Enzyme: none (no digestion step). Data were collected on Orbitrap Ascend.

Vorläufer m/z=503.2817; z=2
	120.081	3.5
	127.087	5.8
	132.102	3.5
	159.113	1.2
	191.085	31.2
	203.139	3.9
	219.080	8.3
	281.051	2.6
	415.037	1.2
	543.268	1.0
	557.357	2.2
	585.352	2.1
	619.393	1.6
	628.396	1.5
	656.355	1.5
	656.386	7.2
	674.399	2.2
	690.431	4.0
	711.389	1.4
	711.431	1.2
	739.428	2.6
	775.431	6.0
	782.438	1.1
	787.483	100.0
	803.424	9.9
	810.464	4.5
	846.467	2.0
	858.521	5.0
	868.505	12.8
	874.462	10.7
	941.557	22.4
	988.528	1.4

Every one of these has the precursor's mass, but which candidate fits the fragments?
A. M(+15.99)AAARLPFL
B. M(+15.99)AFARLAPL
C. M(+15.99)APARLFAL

M(+15.99)APARLFAL, listed as C. How many b and y ions does each candidate match? 5 for A, 5 for B and 11 for C.

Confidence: secure, 99%
Peak assignments: 132.102 [y1+]; 203.139 [y2+]; 619.393 [y5+]; 690.431 [y6+]; 787.483 [y7+]; 858.521 [y8+]; 219.080 [b2+]; 543.268 [b5+]; 656.355 [b6+]; 803.424 [b7+]; 874.462 [b8+]; 739.428 [b7-CH4SO+]; 810.464 [b8-CH4SO+]; 191.085 [a2+]; 775.431 [a7+]; 846.467 [a8+]; 585.352 [internal-PARLF]; 656.386 [internal-PARLFA]; 120.081 [immonium F]